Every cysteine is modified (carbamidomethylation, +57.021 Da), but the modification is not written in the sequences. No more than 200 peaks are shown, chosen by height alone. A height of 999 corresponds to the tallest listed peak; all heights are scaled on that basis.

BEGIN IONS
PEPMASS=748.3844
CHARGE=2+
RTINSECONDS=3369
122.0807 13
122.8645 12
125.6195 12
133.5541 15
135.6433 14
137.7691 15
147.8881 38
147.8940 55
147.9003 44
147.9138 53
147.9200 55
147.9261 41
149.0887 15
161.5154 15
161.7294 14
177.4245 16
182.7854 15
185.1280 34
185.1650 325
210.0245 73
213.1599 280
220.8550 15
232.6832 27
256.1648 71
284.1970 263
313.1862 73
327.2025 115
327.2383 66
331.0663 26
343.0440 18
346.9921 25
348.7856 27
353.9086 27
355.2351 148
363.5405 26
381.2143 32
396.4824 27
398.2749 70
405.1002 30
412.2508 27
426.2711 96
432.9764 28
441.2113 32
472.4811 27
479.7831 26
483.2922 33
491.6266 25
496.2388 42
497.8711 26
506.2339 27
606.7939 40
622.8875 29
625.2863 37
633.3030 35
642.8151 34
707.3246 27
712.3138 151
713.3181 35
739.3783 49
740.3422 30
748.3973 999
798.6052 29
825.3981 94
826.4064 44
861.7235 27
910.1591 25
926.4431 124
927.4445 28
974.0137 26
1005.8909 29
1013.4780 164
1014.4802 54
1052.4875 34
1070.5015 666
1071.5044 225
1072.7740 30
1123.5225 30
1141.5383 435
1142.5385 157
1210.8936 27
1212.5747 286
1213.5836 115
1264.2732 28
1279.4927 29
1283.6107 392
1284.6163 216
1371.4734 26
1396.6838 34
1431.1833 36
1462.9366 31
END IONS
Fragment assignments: 381.2143 = y3, 496.2388 = y4, 625.2863 = y5, 712.3138 = y6, 825.3981 = y7, 926.4431 = y8, 1013.4780 = y9, 1070.5015 = y10, 1141.5383 = y11, 1212.5747 = y12, 606.7939 = y12^2+, 1283.6107 = y13, 1396.6838 = y14, 213.1599 = b2, 284.1970 = b3, 355.2351 = b4, 426.2711 = b5, 483.2922 = b6, 1052.4875 = y10-18, 1123.5225 = y11-18, 633.3030 = y13-18^2+, 185.1650 = a2, 327.2383 = a4, 398.2749 = a5, 739.3783 = parent-18^2+, 185.1280 = internal LA, 256.1648 = internal LAA, 327.2025 = internal LAAA, 713.3181 = y6 isotope, 826.4064 = y7 isotope, 927.4445 = y8 isotope, 1014.4802 = y9 isotope, 1071.5044 = y10 isotope, 1142.5385 = y11 isotope, 1213.5836 = y12 isotope, 1284.6163 = y13 isotope
Top hit: VLAAAGSTISEDSFK [confident, 99%]
Modifications: none; Monoisotopic mass: 1494.7566 Da; Error: -1.6 ppm; Explained intensity: 67%; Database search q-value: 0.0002; Organism: Dehalococcoides mccartyi; Order taken from the database: S13-K15

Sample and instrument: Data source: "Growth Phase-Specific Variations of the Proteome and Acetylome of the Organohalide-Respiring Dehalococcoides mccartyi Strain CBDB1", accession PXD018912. The material is from Dehalococcoides mccartyi CBDB1. The sample: strain: CBDB1; material: cells; medium: carbonate-buffered synthetic medium with acetate, hydrogen and 1,2,3-trichlorobenzene. Peptides were produced with trypsin as the protease.